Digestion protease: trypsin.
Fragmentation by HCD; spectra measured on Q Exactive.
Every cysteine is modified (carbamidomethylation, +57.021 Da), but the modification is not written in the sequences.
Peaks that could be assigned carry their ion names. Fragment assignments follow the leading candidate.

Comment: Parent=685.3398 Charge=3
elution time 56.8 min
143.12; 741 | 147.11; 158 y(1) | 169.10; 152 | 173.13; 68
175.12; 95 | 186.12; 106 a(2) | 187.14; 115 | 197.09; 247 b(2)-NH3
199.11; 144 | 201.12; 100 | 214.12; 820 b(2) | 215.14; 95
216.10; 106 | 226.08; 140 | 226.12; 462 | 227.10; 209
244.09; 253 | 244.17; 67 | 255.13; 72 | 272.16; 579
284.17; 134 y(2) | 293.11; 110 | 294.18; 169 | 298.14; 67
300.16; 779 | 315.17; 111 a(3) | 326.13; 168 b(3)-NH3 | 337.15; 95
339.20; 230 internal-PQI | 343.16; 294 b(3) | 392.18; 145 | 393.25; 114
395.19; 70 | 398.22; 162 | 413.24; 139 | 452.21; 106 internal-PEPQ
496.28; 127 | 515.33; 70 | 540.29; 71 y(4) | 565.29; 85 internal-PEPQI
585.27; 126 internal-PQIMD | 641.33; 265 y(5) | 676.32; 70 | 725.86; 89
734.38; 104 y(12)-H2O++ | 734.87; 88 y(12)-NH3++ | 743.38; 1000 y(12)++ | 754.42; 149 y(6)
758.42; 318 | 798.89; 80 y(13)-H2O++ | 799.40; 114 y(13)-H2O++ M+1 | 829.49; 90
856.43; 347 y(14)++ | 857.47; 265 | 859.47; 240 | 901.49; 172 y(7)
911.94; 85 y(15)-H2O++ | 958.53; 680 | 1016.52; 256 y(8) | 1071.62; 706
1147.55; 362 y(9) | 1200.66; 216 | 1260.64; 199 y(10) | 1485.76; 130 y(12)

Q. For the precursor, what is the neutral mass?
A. Result 2052.998 Da; calc: (m/z − 1.00728) × 3.

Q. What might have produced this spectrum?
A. VNEPEPQIMDFLTQQHK (0.99)

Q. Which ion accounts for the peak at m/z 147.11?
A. You are looking at y(1) at m/z 147.11, which corresponds to the last residue (K), charge 1+.

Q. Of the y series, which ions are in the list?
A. y1, y2, y4, y5, y6, y7, y8, y9, y10, y12 and y14.

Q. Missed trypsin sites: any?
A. It has none.

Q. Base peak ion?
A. That's y(12)++ at m/z 743.38, in other words the last 12 residues (PQIMDFLTQQHK), charge 2+.